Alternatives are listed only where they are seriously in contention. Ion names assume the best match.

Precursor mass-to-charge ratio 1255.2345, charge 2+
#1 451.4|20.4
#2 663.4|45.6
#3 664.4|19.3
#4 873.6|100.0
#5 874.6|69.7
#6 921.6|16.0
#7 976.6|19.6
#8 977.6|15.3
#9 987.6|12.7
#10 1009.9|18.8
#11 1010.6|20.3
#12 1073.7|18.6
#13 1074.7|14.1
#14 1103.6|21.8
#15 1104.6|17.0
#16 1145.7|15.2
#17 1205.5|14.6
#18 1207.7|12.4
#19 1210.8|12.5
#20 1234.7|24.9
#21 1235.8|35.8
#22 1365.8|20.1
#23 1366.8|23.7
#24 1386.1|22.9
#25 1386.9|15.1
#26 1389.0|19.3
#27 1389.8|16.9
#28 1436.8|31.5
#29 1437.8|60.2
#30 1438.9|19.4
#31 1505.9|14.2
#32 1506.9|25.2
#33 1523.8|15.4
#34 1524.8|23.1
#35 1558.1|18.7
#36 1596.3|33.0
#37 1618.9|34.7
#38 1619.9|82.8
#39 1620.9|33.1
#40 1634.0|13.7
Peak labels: 451.4 y1; 663.4 y3; 664.4 y3 13C; 873.6 y5; 874.6 y5 13C; 921.6 b5; 1073.7 y7; 1074.7 y7 13C; 1103.6 b7-H2O; 1234.7 b8; 1365.8 b9; 1389.0 y10; 1389.8 y10 13C; 1436.8 b10; 1505.9 b11-H2O; 1506.9 b11-NH3; 1523.8 b11
Ranked matches:
1. (+304.21)-LEQFVSILMASIPLPDK(+304.21) | near certain
PTMs: a TMTpro tag on the N-terminus and a TMTpro tag on K17 | Mass error: +0.9 ppm | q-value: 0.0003 | Protein: Purine nucleoside phosphorylase (PNP, P00491) | Protein positions: 271-287 | Observed mass: 2508.454 Da | Order not fixed by the main ion series: L1-V5, S6-I7, P13-L14, P15-D16

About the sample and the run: The analysed material came from Homo sapiens. Sample details: strain: HEK293T; material: cultured cells; extract: AHA-labelled newly synthesized proteins, streptavidin enrichment. Cleaved with trypsin. Note that the data were acquired on Orbitrap Fusion Lumos with CID fragmentation. Fragment tolerance: 0.5 m/z.